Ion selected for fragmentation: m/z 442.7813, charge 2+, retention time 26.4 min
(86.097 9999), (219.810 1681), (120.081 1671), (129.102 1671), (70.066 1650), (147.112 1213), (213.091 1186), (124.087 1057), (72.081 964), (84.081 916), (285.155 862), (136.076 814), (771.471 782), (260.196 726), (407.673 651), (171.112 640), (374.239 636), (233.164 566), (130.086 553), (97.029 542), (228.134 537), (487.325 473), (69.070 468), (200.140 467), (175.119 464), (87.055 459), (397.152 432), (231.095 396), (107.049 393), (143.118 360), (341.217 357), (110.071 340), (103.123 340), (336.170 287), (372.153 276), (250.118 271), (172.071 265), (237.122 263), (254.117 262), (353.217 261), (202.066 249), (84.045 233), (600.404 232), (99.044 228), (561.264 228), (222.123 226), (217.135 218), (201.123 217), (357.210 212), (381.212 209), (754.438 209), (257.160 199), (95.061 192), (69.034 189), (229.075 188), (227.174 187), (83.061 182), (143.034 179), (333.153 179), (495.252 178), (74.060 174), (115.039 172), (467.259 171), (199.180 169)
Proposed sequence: IGNLLNIK
Assignment confidence: 0.99
Modifications: none | Chemical formula: C40H73N11O11 | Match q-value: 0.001 | Protein: serine--tRNA ligase (PF3D7_0717700, Q8IBS3) | Organism: Plasmodium falciparum
Assignments: 86.10 is imm L/I | 129.10 is y(1)-18 | 147.11 is y(1) | 84.08 is imm K-17 | 285.16 is b(3) | 771.47 is y(7) | 260.20 is y(2) | 171.11 is b(2) | 374.24 is y(3) | 130.09 is y(1)-17 | 228.13 is NL internal | 487.33 is y(4) | 200.14 is NL-28 internal | 87.06 is imm N | 143.12 is a(2) | 341.22 is NLL internal | 172.07 is GN internal | 600.40 is y(5) | 357.21 is y(3)-17 | 381.21 is b(4)-17 | 754.44 is y(7)-17 | 257.16 is a(3) | 227.17 is LL internal | 199.18 is LL-28 internal

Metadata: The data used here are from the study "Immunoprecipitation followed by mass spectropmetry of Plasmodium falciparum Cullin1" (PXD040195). In terms of species, the sample is from Plasmodium falciparum 3D7. Digested with trypsin. Run on Q Exactive HF, fragmented with HCD.